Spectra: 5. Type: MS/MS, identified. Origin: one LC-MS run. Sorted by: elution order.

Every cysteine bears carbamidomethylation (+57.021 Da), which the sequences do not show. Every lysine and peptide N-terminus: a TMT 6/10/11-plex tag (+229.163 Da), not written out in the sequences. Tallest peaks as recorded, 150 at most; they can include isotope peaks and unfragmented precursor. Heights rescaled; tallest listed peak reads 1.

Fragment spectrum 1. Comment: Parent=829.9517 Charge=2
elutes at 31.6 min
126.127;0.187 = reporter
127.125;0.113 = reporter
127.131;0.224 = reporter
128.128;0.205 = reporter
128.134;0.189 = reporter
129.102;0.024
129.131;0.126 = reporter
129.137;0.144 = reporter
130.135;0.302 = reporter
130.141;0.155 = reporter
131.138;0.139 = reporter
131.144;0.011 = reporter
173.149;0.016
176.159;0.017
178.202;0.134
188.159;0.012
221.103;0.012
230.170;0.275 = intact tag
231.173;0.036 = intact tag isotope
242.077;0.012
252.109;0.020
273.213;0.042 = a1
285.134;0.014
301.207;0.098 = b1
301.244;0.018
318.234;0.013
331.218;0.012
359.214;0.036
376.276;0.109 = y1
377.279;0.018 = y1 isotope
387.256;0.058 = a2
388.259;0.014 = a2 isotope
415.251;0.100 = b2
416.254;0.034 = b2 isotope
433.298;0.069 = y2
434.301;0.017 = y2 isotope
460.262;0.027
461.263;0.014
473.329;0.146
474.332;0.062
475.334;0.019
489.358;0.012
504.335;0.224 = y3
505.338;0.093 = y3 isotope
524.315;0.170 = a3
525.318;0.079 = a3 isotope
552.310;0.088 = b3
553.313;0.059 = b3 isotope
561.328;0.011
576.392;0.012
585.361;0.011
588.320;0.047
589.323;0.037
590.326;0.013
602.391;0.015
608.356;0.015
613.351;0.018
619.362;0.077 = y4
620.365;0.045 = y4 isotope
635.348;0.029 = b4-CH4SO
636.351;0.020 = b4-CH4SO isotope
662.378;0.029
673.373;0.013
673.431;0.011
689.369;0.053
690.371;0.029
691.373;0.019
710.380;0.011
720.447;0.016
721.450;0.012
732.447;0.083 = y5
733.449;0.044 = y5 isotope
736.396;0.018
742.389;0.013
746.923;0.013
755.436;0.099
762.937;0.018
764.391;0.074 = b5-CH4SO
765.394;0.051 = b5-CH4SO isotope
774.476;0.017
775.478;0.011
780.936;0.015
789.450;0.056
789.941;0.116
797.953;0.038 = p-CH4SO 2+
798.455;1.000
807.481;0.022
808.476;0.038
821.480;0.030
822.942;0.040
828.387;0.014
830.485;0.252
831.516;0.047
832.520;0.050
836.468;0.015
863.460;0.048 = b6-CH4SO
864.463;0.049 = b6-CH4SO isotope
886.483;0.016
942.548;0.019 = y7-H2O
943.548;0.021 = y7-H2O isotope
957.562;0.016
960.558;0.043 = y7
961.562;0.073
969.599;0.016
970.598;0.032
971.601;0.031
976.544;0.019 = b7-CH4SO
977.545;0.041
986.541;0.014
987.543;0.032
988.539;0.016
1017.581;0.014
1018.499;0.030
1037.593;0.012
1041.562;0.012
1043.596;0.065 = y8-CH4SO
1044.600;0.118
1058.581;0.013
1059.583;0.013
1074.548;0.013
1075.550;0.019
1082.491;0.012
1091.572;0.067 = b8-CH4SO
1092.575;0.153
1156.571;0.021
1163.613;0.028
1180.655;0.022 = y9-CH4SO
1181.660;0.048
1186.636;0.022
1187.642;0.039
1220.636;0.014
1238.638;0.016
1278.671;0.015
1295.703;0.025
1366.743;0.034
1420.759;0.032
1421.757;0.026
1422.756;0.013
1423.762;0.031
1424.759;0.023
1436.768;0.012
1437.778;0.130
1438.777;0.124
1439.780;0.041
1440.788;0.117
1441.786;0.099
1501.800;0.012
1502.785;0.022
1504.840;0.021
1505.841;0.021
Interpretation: ANHM[Oxidation]EVLDAGK (confidence 99%)
Another precursor seems to contribute: ETQTPVTAQPK (2+), giving b2 460.262, y2 473.329, b3 588.320, b4 689.369, y7 969.599, b7 986.541

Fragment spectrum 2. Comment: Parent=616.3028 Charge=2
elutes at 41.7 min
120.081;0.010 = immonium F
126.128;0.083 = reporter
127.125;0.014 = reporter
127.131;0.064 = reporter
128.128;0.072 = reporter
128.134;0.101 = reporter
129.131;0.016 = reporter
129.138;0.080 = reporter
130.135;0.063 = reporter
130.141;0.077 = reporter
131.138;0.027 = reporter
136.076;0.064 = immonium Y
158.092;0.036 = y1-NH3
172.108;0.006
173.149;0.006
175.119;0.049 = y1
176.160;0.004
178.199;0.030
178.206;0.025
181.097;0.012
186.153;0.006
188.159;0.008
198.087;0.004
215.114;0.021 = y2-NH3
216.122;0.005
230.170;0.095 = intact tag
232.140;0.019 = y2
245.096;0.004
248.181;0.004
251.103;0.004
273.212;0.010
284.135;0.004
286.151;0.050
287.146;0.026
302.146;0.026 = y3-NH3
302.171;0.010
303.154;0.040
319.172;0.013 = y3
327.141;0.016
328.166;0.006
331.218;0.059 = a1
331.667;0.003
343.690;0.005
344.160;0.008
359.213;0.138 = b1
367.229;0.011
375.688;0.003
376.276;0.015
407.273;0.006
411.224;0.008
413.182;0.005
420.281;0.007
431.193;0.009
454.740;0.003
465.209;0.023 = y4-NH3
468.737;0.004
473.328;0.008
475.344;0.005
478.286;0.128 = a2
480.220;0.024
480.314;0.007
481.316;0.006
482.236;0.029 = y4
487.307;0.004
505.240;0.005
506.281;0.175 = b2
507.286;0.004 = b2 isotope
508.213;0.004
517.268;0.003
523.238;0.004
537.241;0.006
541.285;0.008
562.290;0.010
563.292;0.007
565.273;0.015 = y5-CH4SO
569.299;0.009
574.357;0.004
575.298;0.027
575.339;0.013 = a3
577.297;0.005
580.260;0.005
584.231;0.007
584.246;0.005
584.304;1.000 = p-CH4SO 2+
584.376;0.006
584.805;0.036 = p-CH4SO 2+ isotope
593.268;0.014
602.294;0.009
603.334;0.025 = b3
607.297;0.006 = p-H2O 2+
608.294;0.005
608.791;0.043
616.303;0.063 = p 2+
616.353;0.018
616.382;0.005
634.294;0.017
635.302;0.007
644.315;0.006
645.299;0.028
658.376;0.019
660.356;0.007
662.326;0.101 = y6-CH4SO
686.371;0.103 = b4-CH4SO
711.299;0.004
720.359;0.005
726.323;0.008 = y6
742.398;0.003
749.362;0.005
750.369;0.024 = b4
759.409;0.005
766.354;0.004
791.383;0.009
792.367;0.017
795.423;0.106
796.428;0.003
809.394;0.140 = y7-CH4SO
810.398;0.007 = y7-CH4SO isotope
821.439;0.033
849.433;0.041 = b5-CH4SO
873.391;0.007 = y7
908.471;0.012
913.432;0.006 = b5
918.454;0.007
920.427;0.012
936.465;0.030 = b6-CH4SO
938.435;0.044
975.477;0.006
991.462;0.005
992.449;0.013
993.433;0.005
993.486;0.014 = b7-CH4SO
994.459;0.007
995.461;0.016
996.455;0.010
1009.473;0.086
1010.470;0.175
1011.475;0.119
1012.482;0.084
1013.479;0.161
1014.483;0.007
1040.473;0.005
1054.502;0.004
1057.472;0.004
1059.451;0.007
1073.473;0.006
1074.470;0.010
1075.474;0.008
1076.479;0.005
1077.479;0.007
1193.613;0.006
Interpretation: EFPM[Oxidation]YSGR (confidence 99%)

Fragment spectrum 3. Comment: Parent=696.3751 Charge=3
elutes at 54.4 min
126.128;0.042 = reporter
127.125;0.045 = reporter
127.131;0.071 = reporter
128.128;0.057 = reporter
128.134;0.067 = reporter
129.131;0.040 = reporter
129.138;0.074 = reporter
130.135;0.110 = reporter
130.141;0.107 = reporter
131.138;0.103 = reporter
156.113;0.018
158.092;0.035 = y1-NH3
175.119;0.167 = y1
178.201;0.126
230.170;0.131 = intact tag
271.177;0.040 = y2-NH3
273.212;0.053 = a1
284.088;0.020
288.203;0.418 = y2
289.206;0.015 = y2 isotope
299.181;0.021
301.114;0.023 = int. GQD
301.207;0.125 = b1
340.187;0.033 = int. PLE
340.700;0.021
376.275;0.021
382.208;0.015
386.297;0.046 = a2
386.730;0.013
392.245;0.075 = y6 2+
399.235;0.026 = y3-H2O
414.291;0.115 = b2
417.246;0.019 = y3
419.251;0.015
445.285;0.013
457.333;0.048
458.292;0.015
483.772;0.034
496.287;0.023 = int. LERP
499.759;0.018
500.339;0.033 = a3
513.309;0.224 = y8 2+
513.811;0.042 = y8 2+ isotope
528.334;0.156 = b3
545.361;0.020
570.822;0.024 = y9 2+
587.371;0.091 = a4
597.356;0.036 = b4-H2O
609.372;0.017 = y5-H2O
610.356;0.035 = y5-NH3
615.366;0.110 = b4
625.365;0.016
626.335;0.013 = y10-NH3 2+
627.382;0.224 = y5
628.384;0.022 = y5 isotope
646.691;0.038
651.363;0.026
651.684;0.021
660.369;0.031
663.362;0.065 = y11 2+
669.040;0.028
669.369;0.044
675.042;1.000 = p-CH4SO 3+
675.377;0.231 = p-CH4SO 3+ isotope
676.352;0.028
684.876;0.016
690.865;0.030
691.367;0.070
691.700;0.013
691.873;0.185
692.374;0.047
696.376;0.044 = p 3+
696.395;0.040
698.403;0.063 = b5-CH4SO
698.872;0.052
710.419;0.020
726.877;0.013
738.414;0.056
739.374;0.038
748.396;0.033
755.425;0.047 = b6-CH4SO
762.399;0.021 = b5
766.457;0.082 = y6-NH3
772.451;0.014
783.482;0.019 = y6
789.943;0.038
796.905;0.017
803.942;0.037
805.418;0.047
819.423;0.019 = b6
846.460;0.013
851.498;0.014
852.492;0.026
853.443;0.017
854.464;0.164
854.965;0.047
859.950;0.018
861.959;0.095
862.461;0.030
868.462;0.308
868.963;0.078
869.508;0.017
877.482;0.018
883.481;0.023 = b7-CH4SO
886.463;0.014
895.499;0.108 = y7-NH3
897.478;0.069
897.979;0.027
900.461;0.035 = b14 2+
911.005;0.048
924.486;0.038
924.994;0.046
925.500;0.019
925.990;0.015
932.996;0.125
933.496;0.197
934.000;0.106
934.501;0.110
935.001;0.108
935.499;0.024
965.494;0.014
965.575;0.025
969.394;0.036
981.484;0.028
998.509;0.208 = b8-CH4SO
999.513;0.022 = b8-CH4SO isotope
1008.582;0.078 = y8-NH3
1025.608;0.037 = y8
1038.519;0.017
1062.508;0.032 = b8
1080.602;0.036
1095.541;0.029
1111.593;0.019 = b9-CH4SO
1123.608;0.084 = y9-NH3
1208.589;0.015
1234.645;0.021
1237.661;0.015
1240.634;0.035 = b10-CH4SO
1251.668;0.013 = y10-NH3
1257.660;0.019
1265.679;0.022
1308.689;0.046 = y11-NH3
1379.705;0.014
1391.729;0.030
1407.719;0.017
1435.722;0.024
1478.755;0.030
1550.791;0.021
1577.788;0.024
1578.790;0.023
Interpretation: ALNSM[Oxidation]GQDLERPLELR (confidence 99%)

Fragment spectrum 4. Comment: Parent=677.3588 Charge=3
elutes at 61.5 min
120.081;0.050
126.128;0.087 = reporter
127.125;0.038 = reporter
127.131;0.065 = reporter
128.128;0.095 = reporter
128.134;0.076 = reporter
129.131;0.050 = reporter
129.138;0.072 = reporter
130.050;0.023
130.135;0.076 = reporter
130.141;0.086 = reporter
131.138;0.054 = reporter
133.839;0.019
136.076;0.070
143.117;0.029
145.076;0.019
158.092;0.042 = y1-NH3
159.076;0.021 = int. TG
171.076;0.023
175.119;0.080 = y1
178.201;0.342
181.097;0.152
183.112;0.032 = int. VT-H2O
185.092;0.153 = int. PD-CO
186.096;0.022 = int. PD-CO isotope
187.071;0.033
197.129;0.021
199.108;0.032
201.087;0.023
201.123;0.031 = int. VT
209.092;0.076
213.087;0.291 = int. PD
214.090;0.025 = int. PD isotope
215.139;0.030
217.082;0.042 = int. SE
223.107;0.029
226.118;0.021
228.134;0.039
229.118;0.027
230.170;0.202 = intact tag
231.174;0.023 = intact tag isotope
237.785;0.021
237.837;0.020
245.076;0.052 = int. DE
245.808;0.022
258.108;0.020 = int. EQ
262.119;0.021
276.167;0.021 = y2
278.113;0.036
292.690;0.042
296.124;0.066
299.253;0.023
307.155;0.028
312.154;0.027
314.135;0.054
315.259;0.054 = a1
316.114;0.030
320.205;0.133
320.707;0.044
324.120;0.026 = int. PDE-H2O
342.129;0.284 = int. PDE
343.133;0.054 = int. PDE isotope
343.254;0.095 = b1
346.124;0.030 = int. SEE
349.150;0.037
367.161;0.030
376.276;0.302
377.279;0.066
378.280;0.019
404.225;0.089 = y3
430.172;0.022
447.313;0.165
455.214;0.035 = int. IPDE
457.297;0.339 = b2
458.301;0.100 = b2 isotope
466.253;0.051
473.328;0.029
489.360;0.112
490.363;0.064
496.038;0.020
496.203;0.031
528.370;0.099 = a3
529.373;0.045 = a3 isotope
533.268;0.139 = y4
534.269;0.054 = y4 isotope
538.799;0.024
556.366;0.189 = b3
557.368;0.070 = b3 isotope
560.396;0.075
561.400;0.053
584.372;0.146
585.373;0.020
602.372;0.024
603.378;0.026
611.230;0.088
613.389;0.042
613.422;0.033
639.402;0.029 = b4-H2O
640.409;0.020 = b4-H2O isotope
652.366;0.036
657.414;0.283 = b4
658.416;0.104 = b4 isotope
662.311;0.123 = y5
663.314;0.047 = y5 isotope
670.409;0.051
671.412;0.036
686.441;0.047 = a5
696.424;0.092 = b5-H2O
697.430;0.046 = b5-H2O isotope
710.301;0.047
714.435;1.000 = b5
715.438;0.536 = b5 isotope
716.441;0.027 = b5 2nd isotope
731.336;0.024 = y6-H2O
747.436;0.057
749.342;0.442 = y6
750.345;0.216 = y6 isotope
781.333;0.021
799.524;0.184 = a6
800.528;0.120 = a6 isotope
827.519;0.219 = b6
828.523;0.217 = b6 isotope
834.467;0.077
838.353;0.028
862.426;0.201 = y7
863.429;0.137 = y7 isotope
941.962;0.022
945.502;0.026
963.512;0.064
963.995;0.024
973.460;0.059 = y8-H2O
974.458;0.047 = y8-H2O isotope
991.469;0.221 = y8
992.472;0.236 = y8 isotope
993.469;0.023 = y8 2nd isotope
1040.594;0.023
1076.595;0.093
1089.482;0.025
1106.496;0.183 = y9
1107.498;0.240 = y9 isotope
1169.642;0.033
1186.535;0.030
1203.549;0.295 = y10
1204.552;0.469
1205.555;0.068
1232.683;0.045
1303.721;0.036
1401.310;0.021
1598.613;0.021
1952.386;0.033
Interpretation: INVTGIPDELSEEQTR (confidence 99%)

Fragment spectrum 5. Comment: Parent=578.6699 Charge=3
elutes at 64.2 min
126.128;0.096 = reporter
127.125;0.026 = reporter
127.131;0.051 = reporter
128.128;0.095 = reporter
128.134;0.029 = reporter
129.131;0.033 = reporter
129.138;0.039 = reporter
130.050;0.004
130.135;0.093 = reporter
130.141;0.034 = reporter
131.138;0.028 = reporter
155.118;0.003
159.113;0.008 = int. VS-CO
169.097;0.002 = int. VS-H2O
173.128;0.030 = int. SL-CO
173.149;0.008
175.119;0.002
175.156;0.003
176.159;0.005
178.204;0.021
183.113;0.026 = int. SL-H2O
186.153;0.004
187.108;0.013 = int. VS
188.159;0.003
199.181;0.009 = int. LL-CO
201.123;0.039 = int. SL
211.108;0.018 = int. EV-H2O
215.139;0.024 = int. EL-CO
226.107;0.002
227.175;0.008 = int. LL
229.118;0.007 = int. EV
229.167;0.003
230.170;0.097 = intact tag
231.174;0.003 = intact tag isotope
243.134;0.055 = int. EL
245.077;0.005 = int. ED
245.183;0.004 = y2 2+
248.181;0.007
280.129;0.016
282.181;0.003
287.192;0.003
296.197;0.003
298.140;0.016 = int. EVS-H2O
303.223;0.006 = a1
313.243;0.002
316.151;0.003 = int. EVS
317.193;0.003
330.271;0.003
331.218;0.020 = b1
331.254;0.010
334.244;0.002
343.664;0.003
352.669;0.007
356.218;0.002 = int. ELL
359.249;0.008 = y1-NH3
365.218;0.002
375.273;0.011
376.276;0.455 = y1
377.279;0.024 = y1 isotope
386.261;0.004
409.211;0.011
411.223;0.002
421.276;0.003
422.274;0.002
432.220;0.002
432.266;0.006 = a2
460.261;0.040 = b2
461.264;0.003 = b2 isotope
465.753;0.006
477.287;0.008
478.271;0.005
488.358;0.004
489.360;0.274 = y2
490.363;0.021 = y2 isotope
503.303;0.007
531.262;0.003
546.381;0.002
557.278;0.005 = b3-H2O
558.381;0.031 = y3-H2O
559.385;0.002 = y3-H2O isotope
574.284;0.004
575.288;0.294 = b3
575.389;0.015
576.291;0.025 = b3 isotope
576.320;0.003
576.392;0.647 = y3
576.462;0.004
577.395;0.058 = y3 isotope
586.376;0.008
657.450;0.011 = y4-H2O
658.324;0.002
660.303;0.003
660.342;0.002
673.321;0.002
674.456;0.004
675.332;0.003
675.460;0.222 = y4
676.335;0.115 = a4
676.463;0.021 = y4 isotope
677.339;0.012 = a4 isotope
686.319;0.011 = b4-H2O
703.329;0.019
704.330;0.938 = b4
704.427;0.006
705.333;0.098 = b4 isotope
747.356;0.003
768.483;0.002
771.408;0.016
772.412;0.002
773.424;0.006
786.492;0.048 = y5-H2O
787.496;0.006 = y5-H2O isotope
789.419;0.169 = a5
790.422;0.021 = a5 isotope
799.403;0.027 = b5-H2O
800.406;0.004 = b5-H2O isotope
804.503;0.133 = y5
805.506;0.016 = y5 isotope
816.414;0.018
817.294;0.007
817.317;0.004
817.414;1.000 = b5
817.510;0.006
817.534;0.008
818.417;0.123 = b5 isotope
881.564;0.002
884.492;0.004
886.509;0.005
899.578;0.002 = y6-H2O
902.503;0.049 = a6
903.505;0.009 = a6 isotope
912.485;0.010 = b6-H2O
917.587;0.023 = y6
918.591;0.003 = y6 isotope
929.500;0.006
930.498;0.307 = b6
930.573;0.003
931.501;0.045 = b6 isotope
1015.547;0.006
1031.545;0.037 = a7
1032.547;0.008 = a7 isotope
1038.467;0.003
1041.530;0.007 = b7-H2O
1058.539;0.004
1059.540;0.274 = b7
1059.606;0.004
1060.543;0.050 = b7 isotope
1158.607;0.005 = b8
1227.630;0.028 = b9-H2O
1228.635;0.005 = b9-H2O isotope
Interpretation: TEDELLEVSLK (confidence 99%)

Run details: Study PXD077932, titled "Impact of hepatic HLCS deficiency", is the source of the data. The sample was sourced from Mus musculus. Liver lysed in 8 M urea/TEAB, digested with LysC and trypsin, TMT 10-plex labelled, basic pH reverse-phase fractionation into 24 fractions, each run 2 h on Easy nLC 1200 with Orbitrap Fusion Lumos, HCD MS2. The sample: run type: fraction series; material: liver; genotype: Hlcs floxed; time: 24 h fasted; tmt mix: eGFP-injected control and iCre-injected Hlcs liver knockout; fraction: 16. The proteins underwent trypsin digestion. Acquired on Orbitrap Fusion Lumos with HCD.